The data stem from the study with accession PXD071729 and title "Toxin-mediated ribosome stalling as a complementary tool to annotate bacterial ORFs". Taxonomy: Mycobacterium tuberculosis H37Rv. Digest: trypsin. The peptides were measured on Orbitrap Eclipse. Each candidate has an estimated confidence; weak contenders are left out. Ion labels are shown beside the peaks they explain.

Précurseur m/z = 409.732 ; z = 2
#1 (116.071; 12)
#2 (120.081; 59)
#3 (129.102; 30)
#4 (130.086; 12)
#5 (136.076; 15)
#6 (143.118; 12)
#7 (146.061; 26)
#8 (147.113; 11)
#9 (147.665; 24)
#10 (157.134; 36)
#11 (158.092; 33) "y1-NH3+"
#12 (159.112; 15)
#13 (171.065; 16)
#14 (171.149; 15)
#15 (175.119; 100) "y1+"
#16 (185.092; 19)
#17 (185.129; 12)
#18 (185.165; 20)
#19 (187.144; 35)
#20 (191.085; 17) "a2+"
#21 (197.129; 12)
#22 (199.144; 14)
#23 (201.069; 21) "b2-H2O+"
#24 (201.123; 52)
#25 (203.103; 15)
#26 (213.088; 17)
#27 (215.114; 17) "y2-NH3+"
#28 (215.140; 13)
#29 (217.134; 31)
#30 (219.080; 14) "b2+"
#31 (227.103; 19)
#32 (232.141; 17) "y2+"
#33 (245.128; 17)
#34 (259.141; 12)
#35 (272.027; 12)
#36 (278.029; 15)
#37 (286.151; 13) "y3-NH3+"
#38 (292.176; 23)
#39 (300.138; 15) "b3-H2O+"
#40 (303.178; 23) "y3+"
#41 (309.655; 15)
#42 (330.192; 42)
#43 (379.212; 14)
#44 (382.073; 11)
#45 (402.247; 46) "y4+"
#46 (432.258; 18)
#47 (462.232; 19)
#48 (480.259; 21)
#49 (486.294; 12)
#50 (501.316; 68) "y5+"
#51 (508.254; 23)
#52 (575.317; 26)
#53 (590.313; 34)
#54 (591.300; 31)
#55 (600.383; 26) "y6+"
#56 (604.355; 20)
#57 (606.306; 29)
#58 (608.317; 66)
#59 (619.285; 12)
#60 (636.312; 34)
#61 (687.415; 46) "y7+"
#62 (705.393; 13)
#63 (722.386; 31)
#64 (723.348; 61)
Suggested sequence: MSVVVAGR, secure
Mods: none | Formula: C34H63N11O10S | Calculated monoisotopic mass: 817.4480 Da | Matched intensity: 28% | Backbone bonds with an ion: 7 of 7 | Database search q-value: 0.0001 | Protein: Probable alanine rich hydrolase (Rv2765, I6XF92) | Residues: 133-140 | Measured neutral mass: 817.449 Da